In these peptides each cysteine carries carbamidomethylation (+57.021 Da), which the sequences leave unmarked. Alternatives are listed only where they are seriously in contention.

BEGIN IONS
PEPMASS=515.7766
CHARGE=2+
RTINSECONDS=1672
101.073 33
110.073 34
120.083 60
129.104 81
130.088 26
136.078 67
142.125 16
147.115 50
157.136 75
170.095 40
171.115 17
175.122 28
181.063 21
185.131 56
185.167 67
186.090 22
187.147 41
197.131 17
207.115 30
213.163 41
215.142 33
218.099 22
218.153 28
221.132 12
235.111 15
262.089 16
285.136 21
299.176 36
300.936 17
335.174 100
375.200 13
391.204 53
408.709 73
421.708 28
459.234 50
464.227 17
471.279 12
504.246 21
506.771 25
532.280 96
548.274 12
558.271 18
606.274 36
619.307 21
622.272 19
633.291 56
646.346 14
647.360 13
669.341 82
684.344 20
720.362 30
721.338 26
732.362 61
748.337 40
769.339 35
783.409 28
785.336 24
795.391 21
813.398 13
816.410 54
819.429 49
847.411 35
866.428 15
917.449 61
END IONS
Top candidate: LTFHGEQAK - almost certain
Modifications: none
Elemental formula: C46H71N13O14
Calculated mass: 1029.5243 Da
Mass error: +13.9 ppm
Share of listed intensity explained: 41%
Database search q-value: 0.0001
Residues the ladder does not order: G5-Q7
Fragment assignments: {"147.115": "y1", "218.153": "y2", "532.280": "y5", "669.341": "y6", "335.174": "y6²⁺", "816.410": "y7", "408.709": "y7²⁺", "459.234": "y8²⁺", "215.142": "b2", "813.398": "b7", "129.104": "y1-H2O", "130.088": "y1-NH3", "197.131": "b2-H2O", "795.391": "b7-H2O", "866.428": "b8-H2O", "187.147": "a2", "506.771": "precursor-H2O²⁺", "101.073": "imm. Q", "110.073": "imm. H", "120.083": "imm. F"}

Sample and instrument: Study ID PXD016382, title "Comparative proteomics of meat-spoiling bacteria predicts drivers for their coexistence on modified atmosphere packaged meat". Proteolytic enzyme: trypsin. Fragmentation by HCD; spectra measured on Q Exactive HF-X.